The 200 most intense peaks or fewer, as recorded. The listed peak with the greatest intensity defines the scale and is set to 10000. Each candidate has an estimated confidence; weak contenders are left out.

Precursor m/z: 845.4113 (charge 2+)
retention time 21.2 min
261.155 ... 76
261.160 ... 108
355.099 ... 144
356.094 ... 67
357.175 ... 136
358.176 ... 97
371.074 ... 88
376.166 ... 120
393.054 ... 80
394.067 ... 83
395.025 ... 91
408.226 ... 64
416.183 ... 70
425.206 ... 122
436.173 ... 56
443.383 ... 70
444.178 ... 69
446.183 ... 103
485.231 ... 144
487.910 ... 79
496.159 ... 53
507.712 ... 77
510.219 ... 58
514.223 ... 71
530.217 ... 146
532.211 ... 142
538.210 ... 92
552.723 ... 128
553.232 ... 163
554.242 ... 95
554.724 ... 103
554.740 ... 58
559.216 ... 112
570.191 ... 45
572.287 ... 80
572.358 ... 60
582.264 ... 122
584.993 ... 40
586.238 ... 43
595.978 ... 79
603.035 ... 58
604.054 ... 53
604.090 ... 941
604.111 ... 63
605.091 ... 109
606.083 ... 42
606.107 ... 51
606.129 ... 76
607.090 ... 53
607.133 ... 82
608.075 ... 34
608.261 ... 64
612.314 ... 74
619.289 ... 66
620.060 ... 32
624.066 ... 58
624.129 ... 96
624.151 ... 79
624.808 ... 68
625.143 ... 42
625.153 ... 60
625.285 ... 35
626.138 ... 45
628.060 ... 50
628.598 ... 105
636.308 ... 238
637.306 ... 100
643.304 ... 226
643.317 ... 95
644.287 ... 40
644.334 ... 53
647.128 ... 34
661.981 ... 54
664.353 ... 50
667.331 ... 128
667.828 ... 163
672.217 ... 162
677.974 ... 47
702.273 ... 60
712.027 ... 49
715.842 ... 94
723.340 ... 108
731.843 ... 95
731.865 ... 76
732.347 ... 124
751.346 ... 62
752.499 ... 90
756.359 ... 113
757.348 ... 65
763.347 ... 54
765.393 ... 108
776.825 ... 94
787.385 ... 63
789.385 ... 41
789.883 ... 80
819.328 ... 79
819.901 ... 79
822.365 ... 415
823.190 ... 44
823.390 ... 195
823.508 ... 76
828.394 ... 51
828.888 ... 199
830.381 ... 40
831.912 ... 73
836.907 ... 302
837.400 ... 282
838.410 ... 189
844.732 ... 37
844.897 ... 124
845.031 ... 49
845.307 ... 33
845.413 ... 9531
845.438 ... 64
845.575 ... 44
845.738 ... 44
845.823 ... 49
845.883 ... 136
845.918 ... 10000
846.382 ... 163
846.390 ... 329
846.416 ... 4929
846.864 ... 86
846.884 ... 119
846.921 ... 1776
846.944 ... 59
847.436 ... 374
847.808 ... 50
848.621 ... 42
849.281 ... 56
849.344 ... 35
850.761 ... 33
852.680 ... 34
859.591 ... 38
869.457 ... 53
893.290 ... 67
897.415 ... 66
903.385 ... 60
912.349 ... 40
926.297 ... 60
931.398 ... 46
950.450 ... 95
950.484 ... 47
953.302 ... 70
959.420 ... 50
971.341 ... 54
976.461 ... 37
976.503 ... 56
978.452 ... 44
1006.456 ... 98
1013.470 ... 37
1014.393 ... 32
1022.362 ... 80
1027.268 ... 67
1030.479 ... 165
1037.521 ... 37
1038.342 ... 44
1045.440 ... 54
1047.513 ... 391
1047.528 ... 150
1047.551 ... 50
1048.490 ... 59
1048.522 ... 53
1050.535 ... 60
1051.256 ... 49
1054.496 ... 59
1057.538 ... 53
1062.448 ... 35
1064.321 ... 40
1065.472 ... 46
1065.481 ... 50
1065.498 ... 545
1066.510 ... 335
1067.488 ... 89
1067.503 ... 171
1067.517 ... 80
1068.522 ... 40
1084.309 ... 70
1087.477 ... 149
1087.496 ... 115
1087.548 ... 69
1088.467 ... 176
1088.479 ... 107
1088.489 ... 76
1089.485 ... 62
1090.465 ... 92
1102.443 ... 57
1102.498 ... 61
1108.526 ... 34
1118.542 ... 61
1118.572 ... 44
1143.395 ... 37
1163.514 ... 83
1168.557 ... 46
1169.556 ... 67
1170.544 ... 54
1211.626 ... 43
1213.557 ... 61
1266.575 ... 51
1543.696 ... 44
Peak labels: y2 at 261.155, b3 at 357.175, y3 at 408.226, y5-NH3 at 619.289, b6-H2O at 625.285, y5 at 636.308, y5 iso1 at 637.306, b6 at 643.304, y12++ at 667.331, y12++ iso1 at 667.828, b7-NH3 at 723.340, y13++ at 731.843, y13++ iso1 at 732.347, y6 at 751.346, b14-H2O++ at 763.347, y7 at 822.365, prec-NH3++ at 836.907, prec++ at 845.413, y8 at 950.450, y9-NH3 at 1030.479, y9 at 1047.528, y9 iso1 at 1048.522, b10 at 1054.496, y10 at 1118.542, b11 at 1168.557, b14 at 1543.696
Sequence: LNESQAPKADNNFNK
Reliability: confident
Mods: none
Formula: C71H112N22O26
Calculated mass: 1688.8118 Da
Precursor error: -2.2 ppm
Matched intensity: 28%
Bond coverage: 12 of 14
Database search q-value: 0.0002
From protein: Immunoglobulin G-binding protein A (spa, P38507)
Protein's organism: Staphylococcus aureus
Stretches of unproven order: L1-N2, S4-Q5

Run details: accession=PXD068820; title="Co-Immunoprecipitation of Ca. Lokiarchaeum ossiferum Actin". Sample from Candidatus Lokiarchaeum ossiferum. The study asks which proteins interact with the archaeal actin homologue (Lokiactin) in the Asgard archaeon Candidatus Lokiarchaeum ossiferum, as part of work on actin-dependent protrusion dynamics and crawling motility. Formaldehyde-crosslinked enrichment cultures were lysed, and Lokiactin complexes were immunoprecipitated with an anti-Lokiactin antibody, with IgG beads as the negative control, in replicate pull-downs. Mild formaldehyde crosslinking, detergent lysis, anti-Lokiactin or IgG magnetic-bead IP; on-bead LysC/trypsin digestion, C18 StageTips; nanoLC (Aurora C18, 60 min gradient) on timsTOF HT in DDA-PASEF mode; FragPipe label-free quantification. Sample conditions: material: formaldehyde-crosslinked cell lysate; treatment: anti-Lokiactin antibody pull-down; extract: immunoprecipitation, on-bead digest. enzyme=trypsin. Note that the instrument was timsTOF HT.